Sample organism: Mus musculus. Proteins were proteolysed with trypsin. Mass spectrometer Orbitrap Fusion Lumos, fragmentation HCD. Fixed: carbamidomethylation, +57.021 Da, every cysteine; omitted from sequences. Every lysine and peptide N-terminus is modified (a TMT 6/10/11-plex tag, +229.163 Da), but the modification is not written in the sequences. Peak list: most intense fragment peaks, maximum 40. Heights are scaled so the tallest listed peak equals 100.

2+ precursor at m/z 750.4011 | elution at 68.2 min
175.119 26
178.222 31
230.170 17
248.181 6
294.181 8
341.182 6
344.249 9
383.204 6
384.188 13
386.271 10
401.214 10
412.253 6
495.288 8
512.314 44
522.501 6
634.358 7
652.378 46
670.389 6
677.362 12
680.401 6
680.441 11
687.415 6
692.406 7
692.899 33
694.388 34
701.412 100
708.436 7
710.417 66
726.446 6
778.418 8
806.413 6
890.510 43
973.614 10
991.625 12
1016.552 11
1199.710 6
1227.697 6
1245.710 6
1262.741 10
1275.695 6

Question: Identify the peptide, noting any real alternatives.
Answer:
#1 RGS[Phospho]PVPPVPER | very strong, 99%

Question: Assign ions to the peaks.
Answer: 175.119 y1, 230.170 whole tag, 294.181 int(PVP), 383.204 y3-H2O, 384.188 y3-NH3, 386.271 b1, 401.214 y3, 512.314 b3-H3PO4, 677.362 y6-NH3, 694.388 y6, 701.412 precursor-H3PO4²⁺, 708.436 b5-H3PO4, 778.418 a5, 806.413 b5, 890.510 y8, 1016.552 y10-H3PO4, 1227.697 b10-H3PO4

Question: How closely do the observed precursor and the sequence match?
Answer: Computed m/z 750.4003, giving +1.1 ppm error.

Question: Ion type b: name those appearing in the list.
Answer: b1 and b5.

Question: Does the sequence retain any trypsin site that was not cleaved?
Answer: Uncut after R1; total 1.

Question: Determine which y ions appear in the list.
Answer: y1, y3, y6 and y8.